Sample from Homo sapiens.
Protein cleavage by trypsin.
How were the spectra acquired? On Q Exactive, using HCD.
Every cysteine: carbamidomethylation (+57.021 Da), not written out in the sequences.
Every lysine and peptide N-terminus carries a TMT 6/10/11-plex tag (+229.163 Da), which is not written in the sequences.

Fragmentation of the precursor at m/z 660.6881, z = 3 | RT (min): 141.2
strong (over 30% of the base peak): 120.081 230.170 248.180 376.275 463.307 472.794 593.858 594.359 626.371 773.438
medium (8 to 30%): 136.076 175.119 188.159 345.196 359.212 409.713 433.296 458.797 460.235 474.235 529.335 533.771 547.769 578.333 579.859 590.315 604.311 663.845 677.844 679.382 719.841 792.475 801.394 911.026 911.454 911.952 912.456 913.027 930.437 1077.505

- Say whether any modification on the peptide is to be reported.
  No modifications to list.

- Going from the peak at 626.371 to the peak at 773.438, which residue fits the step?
  Peak-to-peak difference 147.067; matches phenylalanine (F), residue mass 147.068.

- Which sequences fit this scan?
  - ETSRDEFIFYSK [99%]

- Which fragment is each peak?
  y1 +K at 376.275 | y2 +S at 463.307 | y3 +Y at 626.371 | y4 +F at 773.438 | b1 +E at 359.212 | b5 2+ at 409.713 | b6 2+ +E at 474.235 | b7 2+ +F at 547.769 | b8 2+ +I at 604.311 | b9 2+ +F at 677.844 | b5-NH3 at 801.394 | b6-NH3 at 930.437 | b7-NH3 at 1077.505 | F immonium at 120.081 | Y immonium at 136.076 | tag ion at 230.170